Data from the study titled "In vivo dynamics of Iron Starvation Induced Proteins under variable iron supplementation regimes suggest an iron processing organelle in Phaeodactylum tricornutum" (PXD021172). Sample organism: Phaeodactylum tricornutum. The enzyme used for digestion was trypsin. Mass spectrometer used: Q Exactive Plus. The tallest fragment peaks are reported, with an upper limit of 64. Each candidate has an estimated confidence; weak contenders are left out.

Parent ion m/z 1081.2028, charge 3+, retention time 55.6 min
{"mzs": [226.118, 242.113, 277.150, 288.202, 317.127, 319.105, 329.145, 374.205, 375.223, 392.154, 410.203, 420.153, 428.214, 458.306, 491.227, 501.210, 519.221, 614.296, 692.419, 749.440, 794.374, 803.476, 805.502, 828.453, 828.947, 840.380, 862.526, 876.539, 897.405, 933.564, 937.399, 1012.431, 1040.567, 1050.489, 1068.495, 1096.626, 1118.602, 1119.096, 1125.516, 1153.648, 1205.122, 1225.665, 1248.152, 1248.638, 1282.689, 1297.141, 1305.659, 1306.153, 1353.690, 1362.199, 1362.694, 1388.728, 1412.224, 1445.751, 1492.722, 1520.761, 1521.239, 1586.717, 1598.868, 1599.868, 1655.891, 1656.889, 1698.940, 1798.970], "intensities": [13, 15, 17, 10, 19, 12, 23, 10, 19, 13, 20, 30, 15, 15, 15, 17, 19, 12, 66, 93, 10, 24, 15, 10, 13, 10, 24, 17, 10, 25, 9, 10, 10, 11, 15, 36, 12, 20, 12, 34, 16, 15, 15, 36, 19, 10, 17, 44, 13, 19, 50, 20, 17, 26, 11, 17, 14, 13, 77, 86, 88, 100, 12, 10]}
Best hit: TTGC(+57.02)VLDSGDGVSHTVPIYEGYALPH(+57.02)AVIR
Probability: 0.70
Neutral mass: 3240.587 Da
Annotated peaks:
* 242.113 = b3-H2O
* 288.202 = y2
* 317.127 = internal-GC(+57.02)V
* 319.105 = internal-TGC(+57.02)
* 329.145 = internal-GDGV
* 374.205 = internal-PIY
* 375.223 = y6^2
* 420.153 = b4
* 458.306 = y4
* 491.227 = a5
* 501.210 = b5-H2O
* 519.221 = b5
* 614.296 = b6-H2O
* 749.440 = y6
* 828.453 = y14^2
* 862.526 = y7
* 933.564 = y8
* 1040.567 = y18^2
* 1096.626 = y9
* 1118.602 = y20^2
* 1119.096 = y20^2 iso1
* 1153.648 = y10
* 1248.152 = y23^2
* 1282.689 = y11
* 1297.141 = y24-NH3^2
* 1305.659 = y24^2
* 1306.153 = y24^2 iso1
* 1353.690 = y25-NH3^2
* 1362.199 = y25^2
* 1362.694 = y25^2 iso1
* 1445.751 = y12
* 1586.717 = b16
* 1655.891 = y14
* 1656.889 = y14 iso1